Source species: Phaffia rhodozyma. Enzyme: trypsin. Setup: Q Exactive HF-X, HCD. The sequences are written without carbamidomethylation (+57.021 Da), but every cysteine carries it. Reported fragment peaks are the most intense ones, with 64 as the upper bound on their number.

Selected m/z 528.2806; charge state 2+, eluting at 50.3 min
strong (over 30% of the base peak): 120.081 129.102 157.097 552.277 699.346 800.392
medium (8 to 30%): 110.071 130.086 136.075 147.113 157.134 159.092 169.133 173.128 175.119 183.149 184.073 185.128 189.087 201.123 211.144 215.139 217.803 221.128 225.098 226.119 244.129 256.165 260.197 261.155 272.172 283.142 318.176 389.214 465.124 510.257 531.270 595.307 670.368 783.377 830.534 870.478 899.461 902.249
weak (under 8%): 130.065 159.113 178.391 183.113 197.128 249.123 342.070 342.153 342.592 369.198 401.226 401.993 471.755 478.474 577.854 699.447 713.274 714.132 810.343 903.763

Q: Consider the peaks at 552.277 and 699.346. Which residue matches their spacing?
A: gap=147.069; residue=phenylalanine (F); residue mass=147.068

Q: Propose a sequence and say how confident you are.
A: GVVTFYAGNK
Probability correct: 99%
Next best: n/a

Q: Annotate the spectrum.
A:
  120.081 imm. F
  129.102 a2
  130.086 y1-17
  136.075 imm. Y
  147.113 y1
  157.097 b2
  173.128 int(VT-28)
  183.113 int(VT-18)
  201.123 int(VT)
  221.128 int(TF-28)
  244.129 y2-17
  249.123 int(TF)
  256.165 b3
  261.155 y2
  318.176 y3
  389.214 y4
  552.277 y5
  699.346 y6
  800.392 y7
  899.461 y8